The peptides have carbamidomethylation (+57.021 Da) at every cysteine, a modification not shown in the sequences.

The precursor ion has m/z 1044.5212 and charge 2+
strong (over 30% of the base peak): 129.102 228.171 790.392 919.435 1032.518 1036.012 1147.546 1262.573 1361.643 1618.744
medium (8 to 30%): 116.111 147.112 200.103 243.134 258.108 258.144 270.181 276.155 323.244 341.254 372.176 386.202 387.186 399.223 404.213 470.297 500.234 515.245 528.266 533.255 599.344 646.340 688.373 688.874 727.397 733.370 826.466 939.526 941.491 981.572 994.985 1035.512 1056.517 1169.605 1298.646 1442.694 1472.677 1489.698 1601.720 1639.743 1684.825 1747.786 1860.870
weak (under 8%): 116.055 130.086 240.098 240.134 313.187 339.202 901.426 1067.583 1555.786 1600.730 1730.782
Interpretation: VKLEQ[+0.9840]QVDDLEGSLEQEK, secure
Modified residues: deamidation on Q5; Formula: C88H146N22O36; Mass error: +0.4 ppm; Backbone bonds with an ion: 17 of 17; Precursor neutral mass: 2087.028 Da; Order taken from the database: none
Annotation: 129.102 -> y(1)-H2O, 1262.573 -> y(11), 790.392 -> y(7), 1361.643 -> y(12), 1032.518 -> y(9), 1147.546 -> y(10), 228.171 -> b(2), 919.435 -> y(8), 1618.744 -> y(14), 1036.012 -> prec-NH3++, 533.255 -> y(4), 826.466 -> b(7), 1747.786 -> y(15), 1489.698 -> y(13), 404.213 -> y(3), 1860.870 -> y(16), 1056.517 -> b(9), 341.254 -> b(3), 941.491 -> b(8), 994.985 -> y(17)++, 1472.677 -> y(13)-NH3, 646.340 -> y(5), 727.397 -> b(6), 387.186 -> y(3)-NH3, 1035.512 -> prec-H2O++, 386.202 -> y(3)-H2O, 1298.646 -> b(11), 470.297 -> b(4), 276.155 -> y(2), 599.344 -> b(5), 243.134 -> int. LE, 147.112 -> y(1), 733.370 -> y(6), 258.144 -> y(2)-H2O, 258.108 -> int. Q[+0.9840]Q, 515.245 -> y(4)-H2O, 1169.605 -> b(10), 323.244 -> b(3)-H2O, 1684.825 -> b(15), 500.234 -> int. LEQ[+0.9840]Q, 1442.694 -> b(13), 372.176 -> int. LEQ[+0.9840], 1601.720 -> y(14)-NH3, 1600.730 -> y(14)-H2O, 901.426 -> y(8)-H2O, 1555.786 -> b(14), 130.086 -> y(1)-NH3

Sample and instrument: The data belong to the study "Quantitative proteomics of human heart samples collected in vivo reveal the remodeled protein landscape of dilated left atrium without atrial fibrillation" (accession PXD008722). Derived from Homo sapiens. Sample details: material: right atrium biopsy; clinical group: mitral valve regurgitation; fraction: 10. The protease here was trypsin. The measurements used Q Exactive as the mass spectrometer and HCD for fragmentation.